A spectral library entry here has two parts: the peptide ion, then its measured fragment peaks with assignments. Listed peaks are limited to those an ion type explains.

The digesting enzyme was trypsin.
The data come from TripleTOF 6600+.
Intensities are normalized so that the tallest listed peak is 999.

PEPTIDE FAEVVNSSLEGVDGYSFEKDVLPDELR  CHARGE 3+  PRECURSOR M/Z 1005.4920
120.078,403 "imm F"
191.118,599 "a2"
202.084,133 "int. NS"
219.112,466 "b2"
229.116,200 "int. EV"
288.206,133 "y2"
328.189,133 "int. EVV"
348.157,866 "b3"
417.252,266 "y3"
419.230,400 "a4"
447.226,999 "b4"
546.290,200 "b5"
629.324,666 "y5"
742.410,200 "y6"
747.372,200 "b7"
817.387,200 "b8-NH3"
841.478,133 "y7"
891.935,133 "y15^2+"
929.477,200 "b9-H2O"
956.503,266 "y8"
969.984,333 "y17^2+"
1084.615,266 "y9"
1134.561,266 "y20^2+"
1178.068,270 "y21^2+"
1226.560,266 "y22-NH3^2+"
1276.112,135 "y23-NH3^2+"
1284.625,940 "y23^2+"
1447.727,267 "y12"
2469.179,953 "y22"
2550.221,239 "y23-H2O"
2667.316,333 "y24"
2796.374,133 "y25"
Probability: 99%

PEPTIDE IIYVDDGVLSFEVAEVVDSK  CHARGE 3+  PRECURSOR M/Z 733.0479
136.078,121 "imm Y"
199.179,226 "a2"
201.124,201 "int. LS"
227.177,80 "b2"
229.117,120 "int. EV"
234.148,80 "y2"
390.234,161 "b3"
448.233,161 "y4"
547.307,164 "y5"
676.353,521 "y6"
747.384,999 "y7"
776.380,120 "b7"
846.459,483 "y8"
875.451,241 "b8"
975.511,283 "y9"
988.542,161 "b9"
1057.569,201 "b10-H2O"
1122.549,321 "y10"
1209.593,362 "y11"
1478.760,40 "y14"
Probability: 99%